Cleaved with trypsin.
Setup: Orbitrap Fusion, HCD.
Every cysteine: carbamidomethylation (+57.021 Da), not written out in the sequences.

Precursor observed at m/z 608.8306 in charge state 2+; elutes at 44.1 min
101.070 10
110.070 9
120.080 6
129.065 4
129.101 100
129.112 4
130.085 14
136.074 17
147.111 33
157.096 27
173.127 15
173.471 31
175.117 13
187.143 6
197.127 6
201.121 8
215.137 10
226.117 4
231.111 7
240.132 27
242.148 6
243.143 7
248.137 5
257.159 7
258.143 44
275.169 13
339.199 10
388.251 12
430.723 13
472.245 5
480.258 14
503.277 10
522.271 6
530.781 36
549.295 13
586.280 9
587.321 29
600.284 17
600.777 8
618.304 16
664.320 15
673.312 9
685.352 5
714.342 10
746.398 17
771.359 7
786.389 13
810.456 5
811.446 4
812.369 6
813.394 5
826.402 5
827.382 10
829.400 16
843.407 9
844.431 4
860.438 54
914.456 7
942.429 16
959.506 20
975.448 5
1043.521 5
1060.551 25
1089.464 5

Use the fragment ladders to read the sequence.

The precursor ion (m/z 608.8306, charge 2+) has a neutral mass of 1215.647 Da.

Beginning at water plus a proton (19.018), read the y ions from the C-terminus:
y1 147.111: +128.093 = K
y2 275.169: +128.058 = Q
y3 388.251: +113.082 = L/I
y4 503.277: +115.026 = D
y5 618.304: +115.027 = D
y6 746.398: +128.094 = K
y7 860.438: +114.040 = N
y8 959.506: +99.068 = V
y9 1060.551: +101.045 = T
Going from the last y ion to the whole peptide (MH+): 156.10 = a gap (could be R, or G + V, in either order)

b series, N-terminal residue first, counted from a proton (1.007):
b? 157.096: +156.089 = a gap (could be R, or G + V, in either order)
b? 258.143: +101.047 = T
b? 829.400: +571.257 = residues left unassigned
Going from the last b ion to the whole peptide (MH+ minus water): 369.24 = residues left unassigned

Combined: {156.089}TVNKDDLQK. These steps give only the mass of each gap. L is written for L/I.

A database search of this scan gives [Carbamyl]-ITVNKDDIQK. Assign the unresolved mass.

[Carbamyl]-I accounts for the 156.089 gap (calc. 156.090).
The whole peptide comes to 1215.646 Da, against 1215.647 measured.

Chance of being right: 0.85
Annotation: 101.070 -> imm. Q; 129.101 -> a1; 130.085 -> y1-NH3; 147.111 -> y1; 157.096 -> b1; 173.127 -> TV-CO internal; 201.121 -> TV internal; 240.132 -> b2-H2O; 242.148 -> IQ internal; 243.143 -> NK internal; 257.159 -> y2-H2O; 258.143 -> b2; 275.169 -> y2; 339.199 -> b3-H2O; 388.251 -> y3; 430.723 -> y7^2; 480.258 -> y8^2; 503.277 -> y4; 522.271 -> y9-NH3^2; 530.781 -> y9^2; 618.304 -> y5; 746.398 -> y6; 812.369 -> b7-NH3; 829.400 -> b7; 843.407 -> y7-NH3; 860.438 -> y7; 959.506 -> y8; 1043.521 -> y9-NH3; 1060.551 -> y9